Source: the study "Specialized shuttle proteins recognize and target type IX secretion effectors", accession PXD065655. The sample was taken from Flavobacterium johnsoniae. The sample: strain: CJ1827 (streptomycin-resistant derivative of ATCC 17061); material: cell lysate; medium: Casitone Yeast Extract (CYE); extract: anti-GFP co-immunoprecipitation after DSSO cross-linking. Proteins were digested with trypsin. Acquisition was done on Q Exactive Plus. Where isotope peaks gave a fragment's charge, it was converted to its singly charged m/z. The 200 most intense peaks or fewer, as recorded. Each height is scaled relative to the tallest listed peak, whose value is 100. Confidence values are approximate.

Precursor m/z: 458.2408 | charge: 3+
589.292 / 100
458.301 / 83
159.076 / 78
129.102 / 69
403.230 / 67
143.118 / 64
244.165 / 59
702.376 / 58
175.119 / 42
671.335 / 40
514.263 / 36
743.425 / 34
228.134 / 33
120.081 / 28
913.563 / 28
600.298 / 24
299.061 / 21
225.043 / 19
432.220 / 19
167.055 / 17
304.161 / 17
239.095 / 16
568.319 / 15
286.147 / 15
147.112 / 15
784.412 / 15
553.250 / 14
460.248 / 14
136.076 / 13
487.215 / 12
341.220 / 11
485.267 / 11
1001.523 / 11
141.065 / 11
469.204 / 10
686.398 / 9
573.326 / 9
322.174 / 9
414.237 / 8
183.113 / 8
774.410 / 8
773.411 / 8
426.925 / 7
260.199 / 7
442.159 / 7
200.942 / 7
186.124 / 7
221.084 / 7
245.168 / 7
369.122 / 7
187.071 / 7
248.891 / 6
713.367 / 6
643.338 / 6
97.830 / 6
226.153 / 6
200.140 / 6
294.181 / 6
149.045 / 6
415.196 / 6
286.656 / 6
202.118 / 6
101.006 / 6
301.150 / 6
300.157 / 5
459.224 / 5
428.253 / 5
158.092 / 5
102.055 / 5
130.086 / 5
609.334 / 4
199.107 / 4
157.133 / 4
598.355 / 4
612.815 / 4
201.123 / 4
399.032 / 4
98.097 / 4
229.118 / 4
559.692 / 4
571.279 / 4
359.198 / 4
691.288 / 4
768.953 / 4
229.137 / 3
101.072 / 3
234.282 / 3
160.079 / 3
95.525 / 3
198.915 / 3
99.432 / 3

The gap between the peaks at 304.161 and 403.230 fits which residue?
Gap: 99.069 | Match: valine (V) | Residue mass: 99.068

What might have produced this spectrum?
DAGKDIALE[+57.0215]VER
Match probability: 90%

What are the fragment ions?
* 589.29 = y4
* 159.08 = a2
* 403.23 = y3
* 702.38 = y5
* 175.12 = y1
* 671.34 = b7
* 600.30 = b6
* 304.16 = y2
* 286.15 = y2-H2O
* 784.41 = b8
* 487.22 = b5
* 1001.52 = y8
* 469.20 = b5-H2O
* 414.24 = GKDI internal
* 773.41 = y6
* 187.07 = b2
* 643.34 = a7
* 202.12 = y3++
* 301.15 = GKD internal
* 300.16 = DIA internal
* 158.09 = y1-NH3
* 102.06 = E immonium
* 571.28 = y4-H2O
* 160.08 = a2 isotope

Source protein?
Tail-specific protease (BKM63_08145, A0A1J7CML4), residues 396 to 407; the same sequence is also encoded elsewhere (other genes: 1).

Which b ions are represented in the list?
b2, b5, b6, b7 and b8.

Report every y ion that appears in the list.
y1, y2, y3, y4, y5, y6 and y8.